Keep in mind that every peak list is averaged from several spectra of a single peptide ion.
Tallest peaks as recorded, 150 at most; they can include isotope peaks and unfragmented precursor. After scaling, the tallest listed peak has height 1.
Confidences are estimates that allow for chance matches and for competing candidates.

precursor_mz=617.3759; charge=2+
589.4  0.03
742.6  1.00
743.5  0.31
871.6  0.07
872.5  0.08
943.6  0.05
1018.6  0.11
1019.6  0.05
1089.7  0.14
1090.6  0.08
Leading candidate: (+144.10)-AFEPGLLAK(+144.10) [very high]
Formula: C53[13C]6H96N12[15N]2O14
Calculated monoisotopic mass: 1232.7372 Da
Bond coverage: 6 of 8
Order taken from the database: G5-L7
Labelled peaks:
* 589.4 = b4
* 742.6 = y6
* 743.5 = y6 isotope
* 871.6 = y7
* 872.5 = b7
* 943.6 = b8
* 1018.6 = y8
* 1019.6 = y8 isotope

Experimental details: The sample was taken from Arabidopsis thaliana. The fragments were produced by CID. MS2 resolution: low (0.5 m/z tolerance).